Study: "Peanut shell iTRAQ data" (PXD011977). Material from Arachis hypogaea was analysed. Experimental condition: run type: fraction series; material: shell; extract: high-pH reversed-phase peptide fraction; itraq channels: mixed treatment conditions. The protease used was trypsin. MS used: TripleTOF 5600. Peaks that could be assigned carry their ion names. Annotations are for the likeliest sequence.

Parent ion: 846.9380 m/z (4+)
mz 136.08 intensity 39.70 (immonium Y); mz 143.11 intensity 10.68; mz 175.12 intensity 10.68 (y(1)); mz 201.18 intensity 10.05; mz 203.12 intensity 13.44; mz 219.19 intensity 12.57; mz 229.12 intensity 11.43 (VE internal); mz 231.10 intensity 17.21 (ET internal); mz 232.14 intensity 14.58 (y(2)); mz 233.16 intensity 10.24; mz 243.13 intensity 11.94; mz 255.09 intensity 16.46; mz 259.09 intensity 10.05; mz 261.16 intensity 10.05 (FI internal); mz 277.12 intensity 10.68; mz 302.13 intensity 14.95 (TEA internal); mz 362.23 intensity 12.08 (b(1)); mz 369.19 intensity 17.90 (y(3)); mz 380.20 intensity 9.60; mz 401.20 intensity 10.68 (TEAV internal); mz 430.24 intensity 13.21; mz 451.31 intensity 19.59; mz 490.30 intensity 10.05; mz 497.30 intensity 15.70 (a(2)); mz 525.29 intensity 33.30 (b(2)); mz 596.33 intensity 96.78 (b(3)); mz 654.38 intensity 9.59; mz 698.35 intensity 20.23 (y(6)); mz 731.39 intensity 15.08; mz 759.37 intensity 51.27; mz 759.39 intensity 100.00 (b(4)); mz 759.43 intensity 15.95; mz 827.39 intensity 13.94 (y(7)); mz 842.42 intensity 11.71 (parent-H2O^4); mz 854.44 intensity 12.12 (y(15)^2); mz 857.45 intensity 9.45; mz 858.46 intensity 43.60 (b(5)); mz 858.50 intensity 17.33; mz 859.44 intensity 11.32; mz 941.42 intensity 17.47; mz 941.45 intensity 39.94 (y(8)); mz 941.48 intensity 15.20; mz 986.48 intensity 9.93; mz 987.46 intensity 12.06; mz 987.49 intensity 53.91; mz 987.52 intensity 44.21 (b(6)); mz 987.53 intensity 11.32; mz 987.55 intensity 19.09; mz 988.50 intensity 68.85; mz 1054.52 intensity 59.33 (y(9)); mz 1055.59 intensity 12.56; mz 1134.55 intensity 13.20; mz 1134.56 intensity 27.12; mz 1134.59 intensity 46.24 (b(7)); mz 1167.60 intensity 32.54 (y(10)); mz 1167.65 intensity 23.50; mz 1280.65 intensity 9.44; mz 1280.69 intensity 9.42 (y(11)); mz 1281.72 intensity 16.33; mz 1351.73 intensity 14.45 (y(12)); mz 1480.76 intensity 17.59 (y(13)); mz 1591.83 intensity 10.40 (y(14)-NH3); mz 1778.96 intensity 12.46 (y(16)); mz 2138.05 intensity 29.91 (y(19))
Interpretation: (itraq8)-GYAYVEFIETEAVQEALLLNESELHGR, probability 0.99
Formula: C145[13C]7H234N37[15N]O49
Calculated monoisotopic mass: 3383.7192 Da
Intensity explained: 58%
Bond coverage: 21 of 26
Source protein: RRM domain-containing protein (Ahy_B10g101233, A0A444WYX1)
Position in protein: 109-135
Organism: Arachis hypogaea